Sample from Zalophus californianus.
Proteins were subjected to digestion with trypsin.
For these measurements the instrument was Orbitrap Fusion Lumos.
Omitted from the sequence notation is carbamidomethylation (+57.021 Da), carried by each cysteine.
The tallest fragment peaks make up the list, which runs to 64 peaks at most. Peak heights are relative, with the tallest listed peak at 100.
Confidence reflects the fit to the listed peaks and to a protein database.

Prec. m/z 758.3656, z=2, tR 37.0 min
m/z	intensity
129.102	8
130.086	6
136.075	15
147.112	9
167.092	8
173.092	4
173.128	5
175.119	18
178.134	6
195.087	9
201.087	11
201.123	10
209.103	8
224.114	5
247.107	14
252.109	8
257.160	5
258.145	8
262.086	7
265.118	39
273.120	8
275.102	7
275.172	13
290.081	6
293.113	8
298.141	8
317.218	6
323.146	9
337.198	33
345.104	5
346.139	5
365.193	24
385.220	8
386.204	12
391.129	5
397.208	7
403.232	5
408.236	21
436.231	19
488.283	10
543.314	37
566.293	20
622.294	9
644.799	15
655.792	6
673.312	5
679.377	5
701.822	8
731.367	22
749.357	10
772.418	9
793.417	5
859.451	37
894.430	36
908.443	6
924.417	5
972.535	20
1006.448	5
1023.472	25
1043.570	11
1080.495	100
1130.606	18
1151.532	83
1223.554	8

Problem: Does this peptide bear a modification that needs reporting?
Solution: Modifications to report: none.

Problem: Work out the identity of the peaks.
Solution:
175.119  y1 +R
488.283  y4 +ALE
731.367  y7 +GGE
894.430  y8 +Y
1023.472  y9 +E
1080.495  y10 +G
1151.532  y11 +A
644.799  y12++ +H
673.312  y13++ +G
701.822  y14++ +G
365.193  b4
436.231  b5 +A
622.294  b7 +GE
1006.448  y9-NH3
337.198  a4
408.236  a5
749.357  p-H2O++
167.092  GH-CO internal
173.092  EA-CO internal
195.087  GH internal
201.087  EA internal
209.103  HA internal
252.109  GGH internal
265.118  EY-CO internal
275.102  EY-H2O internal
293.113  EY internal
323.146  GGHA internal
136.075  Y immonium

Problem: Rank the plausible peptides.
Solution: LGGHAGEYGGEALER
Certainty: confident
Likely interfering peptide: LSGQSAISTQPEAVK [z=2] - y1 147.112, b2 201.123, b3 258.145, y3 317.218, b4 386.204, y5 543.314, y7 772.418, y8 859.451, y9 972.535, y10 1043.570, y11 1130.606